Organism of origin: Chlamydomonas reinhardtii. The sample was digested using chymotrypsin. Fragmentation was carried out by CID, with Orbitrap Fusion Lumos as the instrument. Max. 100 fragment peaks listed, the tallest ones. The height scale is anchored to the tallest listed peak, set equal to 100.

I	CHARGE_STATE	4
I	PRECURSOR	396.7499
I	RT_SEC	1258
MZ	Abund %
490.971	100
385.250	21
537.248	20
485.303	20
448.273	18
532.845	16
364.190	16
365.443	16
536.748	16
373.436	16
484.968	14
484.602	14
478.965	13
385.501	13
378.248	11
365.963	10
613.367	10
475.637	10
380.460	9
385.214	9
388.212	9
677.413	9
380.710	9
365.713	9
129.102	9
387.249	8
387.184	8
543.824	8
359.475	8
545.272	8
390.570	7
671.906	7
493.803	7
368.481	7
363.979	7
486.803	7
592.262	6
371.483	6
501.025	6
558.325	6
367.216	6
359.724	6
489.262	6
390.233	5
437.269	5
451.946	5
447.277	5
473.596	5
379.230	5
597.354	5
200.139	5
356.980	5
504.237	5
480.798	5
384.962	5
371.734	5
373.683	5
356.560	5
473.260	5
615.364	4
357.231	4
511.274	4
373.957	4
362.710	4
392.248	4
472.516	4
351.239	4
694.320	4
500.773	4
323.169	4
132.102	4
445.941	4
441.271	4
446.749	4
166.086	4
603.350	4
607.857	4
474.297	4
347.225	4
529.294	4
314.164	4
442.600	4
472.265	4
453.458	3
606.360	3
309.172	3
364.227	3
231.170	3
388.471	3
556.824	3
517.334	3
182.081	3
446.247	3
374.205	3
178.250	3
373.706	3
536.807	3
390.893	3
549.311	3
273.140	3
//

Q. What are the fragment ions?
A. 132.102 (y1); 231.170 (y2); 517.334 (y5); 493.803 (y9 2+); 558.325 (y10 2+); 607.857 (y11 2+); 671.906 (y12 2+); 448.273 (y12 3+); 490.971 (y13 3+); 368.481 (y13 4+); 356.560 (b9 3+); 613.367 (b11 2+); 677.413 (b12 2+); 451.946 (b12 3+); 484.968 (b13 3+); 392.248 (precursor-H2O 4+); 485.303 (b13 3+ isotope)

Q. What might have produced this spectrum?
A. IKKVEERALGTKVL (0.99)